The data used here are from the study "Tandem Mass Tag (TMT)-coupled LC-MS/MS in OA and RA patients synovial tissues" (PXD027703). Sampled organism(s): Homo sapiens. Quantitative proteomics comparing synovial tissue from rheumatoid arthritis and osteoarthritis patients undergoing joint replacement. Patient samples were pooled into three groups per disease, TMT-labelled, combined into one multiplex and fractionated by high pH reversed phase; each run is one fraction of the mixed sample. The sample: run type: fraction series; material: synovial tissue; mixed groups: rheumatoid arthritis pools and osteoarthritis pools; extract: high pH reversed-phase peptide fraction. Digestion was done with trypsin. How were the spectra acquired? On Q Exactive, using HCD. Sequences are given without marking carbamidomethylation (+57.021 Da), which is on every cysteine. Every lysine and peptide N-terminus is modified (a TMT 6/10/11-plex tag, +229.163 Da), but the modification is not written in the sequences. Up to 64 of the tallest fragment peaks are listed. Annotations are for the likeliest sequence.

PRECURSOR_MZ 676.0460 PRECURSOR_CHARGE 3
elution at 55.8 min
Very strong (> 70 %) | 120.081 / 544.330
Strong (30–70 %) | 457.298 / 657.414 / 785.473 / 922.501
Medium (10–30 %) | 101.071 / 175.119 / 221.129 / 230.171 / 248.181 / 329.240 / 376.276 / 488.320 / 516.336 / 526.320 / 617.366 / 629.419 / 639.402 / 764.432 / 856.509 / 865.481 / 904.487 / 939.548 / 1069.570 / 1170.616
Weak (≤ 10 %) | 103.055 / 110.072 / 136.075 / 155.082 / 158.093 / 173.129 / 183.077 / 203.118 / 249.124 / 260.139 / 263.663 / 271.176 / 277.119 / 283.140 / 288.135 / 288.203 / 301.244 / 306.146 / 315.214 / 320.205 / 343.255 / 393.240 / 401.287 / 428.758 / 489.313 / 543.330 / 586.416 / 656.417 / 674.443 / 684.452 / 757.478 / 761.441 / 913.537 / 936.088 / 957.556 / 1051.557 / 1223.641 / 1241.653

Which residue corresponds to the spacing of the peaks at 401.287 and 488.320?
Peak-to-peak difference 87.033; matches serine (S), residue mass 87.032.

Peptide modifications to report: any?
Negative.

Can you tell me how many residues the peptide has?
It contains 16 residues.

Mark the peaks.
y(1) +R at 175.119, y(2) +L at 288.203, y(3) +I at 401.287, y(4) +S at 488.320, y(5) +E at 617.366, y(6) +F at 764.432, y(7) +T at 865.481, y(8) +G at 922.501, y(9) +F at 1069.570, y(10) +T at 1170.616, y(11) +A at 1241.653, b(1) +V at 329.240, b(2) +Q at 457.298, b(3) +S at 544.330, b(4) +L at 657.414, b(5) +Q at 785.473, b(6) +A at 856.509, b(7) +T at 957.556, y(1)-NH3 at 158.093, y(2)-NH3 at 271.176, y(8)-H2O at 904.487, y(9)-H2O at 1051.557, y(11)-H2O at 1223.641, b(3)-H2O at 526.320, b(4)-H2O at 639.402, b(7)-H2O at 939.548, a(1) at 301.244, a(3) at 516.336, a(4) at 629.419, a(5) at 757.478, int. TF-CO at 221.129, int. TF at 249.124, int. FE at 277.119, int. TFG-H2O at 288.135, int. TFG at 306.146, Imm-Q at 101.071, Imm-F at 120.081, whole tag at 230.171

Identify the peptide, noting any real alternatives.
VQSLQATFGTFESILR
How sure: very strong, 99%